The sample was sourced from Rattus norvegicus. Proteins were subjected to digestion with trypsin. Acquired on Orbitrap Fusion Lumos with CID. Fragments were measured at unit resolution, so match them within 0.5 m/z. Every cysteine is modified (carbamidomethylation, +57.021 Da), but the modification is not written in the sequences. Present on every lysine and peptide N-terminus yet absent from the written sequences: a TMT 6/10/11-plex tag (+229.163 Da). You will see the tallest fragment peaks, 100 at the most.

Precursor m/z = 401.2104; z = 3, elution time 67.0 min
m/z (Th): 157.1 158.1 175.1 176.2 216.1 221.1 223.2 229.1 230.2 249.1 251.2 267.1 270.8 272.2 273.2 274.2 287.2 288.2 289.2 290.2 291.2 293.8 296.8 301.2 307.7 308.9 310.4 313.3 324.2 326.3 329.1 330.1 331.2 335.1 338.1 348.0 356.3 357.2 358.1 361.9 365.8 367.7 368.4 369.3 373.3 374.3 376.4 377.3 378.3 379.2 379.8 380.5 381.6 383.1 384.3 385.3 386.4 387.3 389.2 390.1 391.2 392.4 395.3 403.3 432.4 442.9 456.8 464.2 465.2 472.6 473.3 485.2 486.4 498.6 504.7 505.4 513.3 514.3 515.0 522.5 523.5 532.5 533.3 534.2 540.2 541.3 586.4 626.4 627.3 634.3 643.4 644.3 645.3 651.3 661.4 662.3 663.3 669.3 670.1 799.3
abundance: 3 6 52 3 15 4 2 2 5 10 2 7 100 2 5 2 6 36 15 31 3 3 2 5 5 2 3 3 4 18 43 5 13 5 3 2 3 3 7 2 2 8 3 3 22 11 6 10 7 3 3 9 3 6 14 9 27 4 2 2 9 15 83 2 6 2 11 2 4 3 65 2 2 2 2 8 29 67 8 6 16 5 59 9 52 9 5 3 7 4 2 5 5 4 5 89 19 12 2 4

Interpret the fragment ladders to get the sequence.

Since the precursor at m/z 401.2104 has charge 3+, its neutral mass is 1200.609 Da.

Stepping through the y ions from the C-terminus, beginning from water plus a proton (19.018):
y1 175.1: +156.1 = R
y2 290.2: +115.1 = D
y4 540.2: +250.0 = a gap (could be H + L/I, or S + Y, in either order)
y5 669.3: +129.1 = E
The last y ion falls 532.3 short of MH+, which corresponds to a gap (could be F + R, or M(+15.99) + R, after taking off the terminal +229.16, in either order)

b fragments, read from the N-terminus, starting with one proton (1.007):
b1 331.2: +330.2 = T with the terminal +229.16
b3 533.3: +202.1 = a gap (could be A + M, or D + S, or T + T, in either order)
b4 662.3: +129.0 = E
b5 799.3: +137.0 = H
Interval from the last b ion to the full peptide (MH+ less H2O): 384.3 = an unassigned stretch

From b 799.3, y 290.2 and the neutral mass: 113.1 = L/I

So far the sequence reads T{202.1}EHLDR, with masses in place of the unread parts. L is written for L/I.

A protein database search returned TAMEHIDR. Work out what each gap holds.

- AM: calculated 202.078, observed 202.1
Total: 1200.612 Da calculated, 1200.609 Da from the precursor.

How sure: secure
Labelled peaks: 175.1 is y1; 270.8 is y4^2; 290.2 is y2; 326.3 is y5-H2O^2; 331.2 is b1; 384.3 is b2-H2O; 391.2 is b5-H2O^2; 395.3 is p-H2O^3; 456.8 is b6^2; 505.4 is b7-H2O^2 or a3; 514.3 is b7^2; 533.3 is b3; 534.2 is b3+i; 540.2 is y4; 541.3 is y4+i; 662.3 is b4; 663.3 is b4+i; 669.3 is y5; 670.1 is y5+i; 799.3 is b5